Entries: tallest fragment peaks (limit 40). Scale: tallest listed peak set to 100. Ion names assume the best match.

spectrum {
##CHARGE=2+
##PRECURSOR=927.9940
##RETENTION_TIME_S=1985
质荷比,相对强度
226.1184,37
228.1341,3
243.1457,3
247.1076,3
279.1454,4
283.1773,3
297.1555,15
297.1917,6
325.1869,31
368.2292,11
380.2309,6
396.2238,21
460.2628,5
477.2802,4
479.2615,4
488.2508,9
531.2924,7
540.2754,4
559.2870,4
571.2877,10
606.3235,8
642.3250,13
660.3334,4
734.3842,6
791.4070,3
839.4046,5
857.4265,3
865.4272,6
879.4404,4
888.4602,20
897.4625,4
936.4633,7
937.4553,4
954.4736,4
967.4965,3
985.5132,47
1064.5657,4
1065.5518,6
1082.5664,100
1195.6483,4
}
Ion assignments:
ion	m/z
y(6)	791.4070
y(7)	888.4602
y(8)	985.5132
y(9)	1082.5664
y(10)	1195.6483
b(3)	297.1555
b(4)	396.2238
b(5)	559.2870
b(6)	660.3334
y(8)-H2O	967.4965
b(3)-H2O	279.1454
b(6)-H2O	642.3250
a(4)	368.2292
a(5)	531.2924
int(PQ)	226.1184
int(QV)	228.1341
int(PK[+57.0215])	283.1773
int(PQV)	325.1869
int(PPK[+57.0215])	380.2309
int(PPPK[+57.0215])	477.2802
int(PQVY)	488.2508
int(PK[+57.0215]EQ)	540.2754
int(PPPK[+57.0215]E)	606.3235
int(PPPK[+57.0215]EQ)	734.3842
Putative peptide: APQVYTIPPPK[+57.0215]EQMAK - 35%; else APQVYTIPPPKEQM[+57.0215]AK - 30%; else APQVYTIPPPKE[+57.0215]QMAK - 5%

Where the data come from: Cleavage enzyme: trypsin. The instrument was Q Exactive, and the fragmentation method was HCD.